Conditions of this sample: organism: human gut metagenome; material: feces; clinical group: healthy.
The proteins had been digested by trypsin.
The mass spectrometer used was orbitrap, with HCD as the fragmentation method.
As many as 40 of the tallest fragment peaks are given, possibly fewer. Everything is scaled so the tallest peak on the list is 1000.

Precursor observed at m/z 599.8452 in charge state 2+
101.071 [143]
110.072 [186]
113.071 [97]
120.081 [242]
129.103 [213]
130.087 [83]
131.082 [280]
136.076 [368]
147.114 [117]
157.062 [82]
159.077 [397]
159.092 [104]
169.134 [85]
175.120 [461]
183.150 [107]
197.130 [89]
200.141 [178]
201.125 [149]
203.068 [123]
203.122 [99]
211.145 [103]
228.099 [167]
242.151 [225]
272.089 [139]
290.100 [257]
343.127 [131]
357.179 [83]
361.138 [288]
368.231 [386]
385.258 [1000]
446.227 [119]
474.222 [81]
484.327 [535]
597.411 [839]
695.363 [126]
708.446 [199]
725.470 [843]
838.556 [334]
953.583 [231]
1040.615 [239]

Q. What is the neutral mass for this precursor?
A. 1197.676 Da. Working: subtract the proton mass 1.00728 from the m/z, then multiply by 2.

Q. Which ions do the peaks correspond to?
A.
101.071  immonium Q
131.082  a2
159.077  b2
169.134  VP-CO internal
175.120  y1
183.150  PI-CO internal
197.130  VP internal
203.068  SD internal
211.145  PI internal
228.099  b3-H2O
242.151  LQ internal
272.089  SSD-H2O internal
290.100  SSD internal
343.127  b4-H2O
357.179  DLQ internal
361.138  b4
368.231  y3-NH3
385.258  y3
446.227  a5
474.222  b5
484.327  y4
597.411  y5
708.446  y6-NH3
725.470  y6
838.556  y7
953.583  y8
1040.615  y9

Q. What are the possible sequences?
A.
1) ASSDLQLVPIR: 0.99

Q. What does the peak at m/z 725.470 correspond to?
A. Identity of m/z 725.470: y6 - the last 6 residues (QLVPIR), charge 1+.